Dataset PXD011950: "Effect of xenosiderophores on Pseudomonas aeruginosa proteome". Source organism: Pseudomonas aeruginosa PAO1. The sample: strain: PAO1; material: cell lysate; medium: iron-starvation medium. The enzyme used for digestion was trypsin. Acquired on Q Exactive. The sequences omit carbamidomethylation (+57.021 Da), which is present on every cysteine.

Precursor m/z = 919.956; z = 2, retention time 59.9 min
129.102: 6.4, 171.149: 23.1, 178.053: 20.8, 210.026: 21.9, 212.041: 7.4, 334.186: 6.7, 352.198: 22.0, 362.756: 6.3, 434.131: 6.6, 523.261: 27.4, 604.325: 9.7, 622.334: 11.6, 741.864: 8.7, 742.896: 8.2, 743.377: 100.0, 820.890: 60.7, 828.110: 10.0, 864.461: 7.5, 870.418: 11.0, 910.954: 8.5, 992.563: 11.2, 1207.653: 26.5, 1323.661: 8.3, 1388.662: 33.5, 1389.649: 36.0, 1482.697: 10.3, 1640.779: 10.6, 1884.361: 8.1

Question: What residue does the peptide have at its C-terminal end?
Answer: G = glycine.

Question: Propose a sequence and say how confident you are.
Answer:
#1 VVGTCDGGTKEIVYQRG (confidence 99%)

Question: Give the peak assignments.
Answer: 820.890: y15²⁺, 523.261: y4, 1207.653: y11, 171.149: a2, 622.334: y5, 992.563: y8, 870.418: y16²⁺, 1640.779: y15, 1482.697: y13, 604.325: y11²⁺, 741.864: y13²⁺, 910.954: prec-H2O²⁺, 864.461: y7

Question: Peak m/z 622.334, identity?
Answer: Ion: y5. m/z: 622.334. Corresponds to the last 5 residues (VYQRG), charge 1+.

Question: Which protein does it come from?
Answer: DUF1161 domain-containing protein (PA0039, Q9I793), residues 59 to 75.

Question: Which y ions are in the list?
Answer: y4, y5, y7, y8, y11, y13, y15 and y16.